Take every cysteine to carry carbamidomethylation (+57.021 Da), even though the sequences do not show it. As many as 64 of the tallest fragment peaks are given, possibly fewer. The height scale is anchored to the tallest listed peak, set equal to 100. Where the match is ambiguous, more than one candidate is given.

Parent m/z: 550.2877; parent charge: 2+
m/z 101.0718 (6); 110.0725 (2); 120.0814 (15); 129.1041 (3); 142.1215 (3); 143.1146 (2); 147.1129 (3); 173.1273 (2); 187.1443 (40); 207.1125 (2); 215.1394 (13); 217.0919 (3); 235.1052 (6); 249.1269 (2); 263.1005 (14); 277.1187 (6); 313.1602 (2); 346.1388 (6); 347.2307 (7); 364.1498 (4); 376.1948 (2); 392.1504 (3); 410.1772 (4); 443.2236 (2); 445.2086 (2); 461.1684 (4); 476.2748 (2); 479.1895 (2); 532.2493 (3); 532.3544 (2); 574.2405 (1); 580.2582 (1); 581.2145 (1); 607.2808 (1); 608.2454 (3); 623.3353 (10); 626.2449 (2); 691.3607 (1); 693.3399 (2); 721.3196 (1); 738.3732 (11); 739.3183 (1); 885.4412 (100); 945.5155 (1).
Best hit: TIFDFESIK (near certain)
Modifications: none
Formula: C52H78N10O16
Theoretical neutral mass: 1098.5597 Da
Bond coverage: 6 of 8
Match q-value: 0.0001
Measured neutral mass: 1098.561 Da
Fragment ions: immonium F (120.0814), y1-H2O (129.1041), y1 (147.1129), a2 (187.1443), b2 (215.1394), internal-FE-CO (249.1269), internal-FE (277.1187), internal-FES-H2O (346.1388), y3 (347.2307), internal-FES (364.1498), internal-DFE (392.1504), y7^2 (443.2236), y4 (476.2748), y5 (623.3353), y6 (738.3732), y7 (885.4412)

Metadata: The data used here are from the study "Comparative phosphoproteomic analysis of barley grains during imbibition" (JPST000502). Conditions of this sample: organism: Hordeum vulgare; strain: Golden Promise; material: embryo; extract: phosphopeptide enrichment (HAMMOC, titania). Protein cleavage by trypsin. Measured on TripleTOF 5600.